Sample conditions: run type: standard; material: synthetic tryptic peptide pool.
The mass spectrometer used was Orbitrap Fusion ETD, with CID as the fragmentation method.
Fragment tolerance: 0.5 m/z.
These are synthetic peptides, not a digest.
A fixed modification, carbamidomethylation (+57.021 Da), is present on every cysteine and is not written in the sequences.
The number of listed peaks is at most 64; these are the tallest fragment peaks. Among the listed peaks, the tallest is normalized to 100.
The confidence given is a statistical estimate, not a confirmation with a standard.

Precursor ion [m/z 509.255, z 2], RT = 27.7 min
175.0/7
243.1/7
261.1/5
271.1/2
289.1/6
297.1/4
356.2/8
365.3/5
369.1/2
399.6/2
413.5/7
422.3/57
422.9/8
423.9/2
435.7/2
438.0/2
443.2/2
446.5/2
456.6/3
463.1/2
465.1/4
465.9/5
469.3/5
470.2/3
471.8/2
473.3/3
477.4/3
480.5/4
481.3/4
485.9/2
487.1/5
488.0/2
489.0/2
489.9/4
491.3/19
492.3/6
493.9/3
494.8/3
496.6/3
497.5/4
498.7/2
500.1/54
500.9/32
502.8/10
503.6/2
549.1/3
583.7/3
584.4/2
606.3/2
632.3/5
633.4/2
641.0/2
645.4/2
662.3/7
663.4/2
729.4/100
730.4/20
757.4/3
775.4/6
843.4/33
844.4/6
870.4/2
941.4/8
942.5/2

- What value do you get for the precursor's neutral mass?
  The calculation (m/z − 1.00728) × 2 returns 1016.495 Da.

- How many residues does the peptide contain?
  It contains 9 residues.

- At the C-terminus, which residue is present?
  Histidine, H.

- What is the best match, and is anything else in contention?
  SSNPYLLSH
Conf.: secure

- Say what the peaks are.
  175.0 b2; 243.1 y2; 261.1 a3; 271.1 b3-18; 289.1 b3; 356.2 y3; 369.1 b4-17; 422.3 y7^2; 469.3 y4; 500.1 prec-18^2; 632.3 y5; 633.4 y5+i; 662.3 b6; 663.4 b6+i; 729.4 y6; 730.4 y6+i; 757.4 b7-18; 775.4 b7; 843.4 y7